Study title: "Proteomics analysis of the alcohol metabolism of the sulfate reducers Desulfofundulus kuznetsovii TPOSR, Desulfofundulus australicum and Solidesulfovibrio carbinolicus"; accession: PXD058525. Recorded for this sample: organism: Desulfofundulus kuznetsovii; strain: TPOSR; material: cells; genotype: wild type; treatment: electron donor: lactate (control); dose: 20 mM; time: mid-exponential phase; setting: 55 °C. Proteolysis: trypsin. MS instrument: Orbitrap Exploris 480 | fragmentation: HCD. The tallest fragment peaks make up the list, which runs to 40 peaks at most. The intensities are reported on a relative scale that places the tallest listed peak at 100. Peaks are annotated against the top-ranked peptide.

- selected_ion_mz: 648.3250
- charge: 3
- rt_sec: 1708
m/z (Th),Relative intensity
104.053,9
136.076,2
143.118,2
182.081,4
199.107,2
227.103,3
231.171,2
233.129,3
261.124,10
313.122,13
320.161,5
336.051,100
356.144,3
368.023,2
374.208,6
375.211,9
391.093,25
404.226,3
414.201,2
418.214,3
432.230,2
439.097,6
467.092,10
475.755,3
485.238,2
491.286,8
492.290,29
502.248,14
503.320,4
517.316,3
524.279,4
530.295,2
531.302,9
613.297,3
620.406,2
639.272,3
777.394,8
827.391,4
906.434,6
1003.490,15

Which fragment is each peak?
404.226 y3 +QTR; 517.316 y4 +I; 777.394 y6 +EM; 906.434 y7 +E; 1003.490 y8 +P; 502.248 y8++; 414.201 b4; 485.238 b5 +A; 613.297 b6 +Q; 827.391 b8 +VD; 143.118 a2; 356.144 PEE internal; 104.053 imm. M

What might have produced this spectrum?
{"AVENAQVDIPEEMIQTR": 0.99}

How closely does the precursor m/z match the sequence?
Using the theoretical m/z of 648.3228, one obtains an error of +3.4 ppm.

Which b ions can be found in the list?
b4, b5, b6 and b8.

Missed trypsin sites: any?
There are none.

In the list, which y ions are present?
y3, y4, y6, y7 and y8.